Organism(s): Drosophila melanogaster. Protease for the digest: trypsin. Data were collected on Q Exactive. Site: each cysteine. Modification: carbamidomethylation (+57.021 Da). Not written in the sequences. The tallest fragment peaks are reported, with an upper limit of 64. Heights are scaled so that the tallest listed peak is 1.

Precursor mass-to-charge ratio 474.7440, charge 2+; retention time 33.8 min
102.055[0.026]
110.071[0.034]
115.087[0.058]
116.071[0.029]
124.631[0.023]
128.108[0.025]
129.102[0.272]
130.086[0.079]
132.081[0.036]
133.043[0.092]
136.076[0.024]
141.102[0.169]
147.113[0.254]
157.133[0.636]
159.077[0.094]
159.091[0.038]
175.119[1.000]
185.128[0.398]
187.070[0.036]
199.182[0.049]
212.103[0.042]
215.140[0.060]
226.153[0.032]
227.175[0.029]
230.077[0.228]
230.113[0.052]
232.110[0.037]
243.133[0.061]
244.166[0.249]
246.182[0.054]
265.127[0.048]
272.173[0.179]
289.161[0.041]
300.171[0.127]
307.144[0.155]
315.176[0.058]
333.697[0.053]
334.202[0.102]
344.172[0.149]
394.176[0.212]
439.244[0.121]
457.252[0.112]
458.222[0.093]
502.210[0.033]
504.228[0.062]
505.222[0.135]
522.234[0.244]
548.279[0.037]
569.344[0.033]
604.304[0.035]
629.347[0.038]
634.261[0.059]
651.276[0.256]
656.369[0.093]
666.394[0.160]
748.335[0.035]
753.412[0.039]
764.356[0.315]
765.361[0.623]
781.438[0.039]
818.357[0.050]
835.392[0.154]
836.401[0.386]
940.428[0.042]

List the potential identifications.
LALEQSCK (0.99)

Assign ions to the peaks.
* 102.055 = imm E
* 129.102 = y1-H2O
* 130.086 = y1-NH3
* 133.043 = imm C(cam)
* 147.113 = y1
* 157.133 = a2
* 185.128 = b2
* 307.144 = y2
* 394.176 = y3
* 458.222 = internal-LEQS
* 504.228 = y4-H2O
* 522.234 = y4
* 651.276 = y5
* 764.356 = y6
* 835.392 = y7

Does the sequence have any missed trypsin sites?
It has none.

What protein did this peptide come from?
Pyruvate kinase (Pykl1, Q9VD23), residues 478 to 485; it is shared, with other genes numbering 1.

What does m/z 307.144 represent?
m/z 307.144, ion y2, the last 2 residues (CK), charge 1+.